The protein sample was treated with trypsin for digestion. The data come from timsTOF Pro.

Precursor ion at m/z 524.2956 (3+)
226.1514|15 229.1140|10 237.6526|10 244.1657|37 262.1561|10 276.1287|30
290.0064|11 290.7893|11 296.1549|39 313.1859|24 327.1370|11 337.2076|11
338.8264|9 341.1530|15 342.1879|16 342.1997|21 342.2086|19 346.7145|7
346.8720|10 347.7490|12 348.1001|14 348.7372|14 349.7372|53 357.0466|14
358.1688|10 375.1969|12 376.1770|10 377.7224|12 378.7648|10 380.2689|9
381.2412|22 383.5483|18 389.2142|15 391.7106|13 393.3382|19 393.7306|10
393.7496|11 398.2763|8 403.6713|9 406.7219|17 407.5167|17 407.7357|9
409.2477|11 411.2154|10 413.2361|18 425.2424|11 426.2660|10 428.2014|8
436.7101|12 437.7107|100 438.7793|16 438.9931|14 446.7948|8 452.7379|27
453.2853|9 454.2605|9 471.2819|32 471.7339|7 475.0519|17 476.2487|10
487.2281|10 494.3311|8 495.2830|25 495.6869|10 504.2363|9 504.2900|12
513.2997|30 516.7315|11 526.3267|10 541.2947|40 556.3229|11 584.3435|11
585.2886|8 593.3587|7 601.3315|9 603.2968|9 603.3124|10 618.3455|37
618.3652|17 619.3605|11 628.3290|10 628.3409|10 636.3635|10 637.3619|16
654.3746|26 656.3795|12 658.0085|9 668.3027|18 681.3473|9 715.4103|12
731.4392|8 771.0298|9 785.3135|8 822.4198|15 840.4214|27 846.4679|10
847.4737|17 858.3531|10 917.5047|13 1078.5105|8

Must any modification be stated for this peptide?
No, there is none to report.

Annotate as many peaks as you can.
y2: 244.1657
b3-NH3: 296.1549
b3: 313.1859
a4: 398.2763
b4-NH3: 409.2477
b4: 426.2660
y4-NH3: 454.2605
a5: 513.2997
b5: 541.2947
y5-NH3: 601.3315
y5: 618.3652
b6-H2O: 636.3635
b6-NH3: 637.3619
b6: 654.3746
y6: 731.4392
b8-H2O: 822.4198
y7: 846.4679
y8: 917.5047

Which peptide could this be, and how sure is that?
{"QALLDLADLFQVPK": "almost certain"}

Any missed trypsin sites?
Count: 0.

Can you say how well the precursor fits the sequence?
The theoretical value, m/z 524.2995, yields a relative error of -7.4 ppm.

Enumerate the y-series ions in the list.
y2, y5, y6, y7 and y8.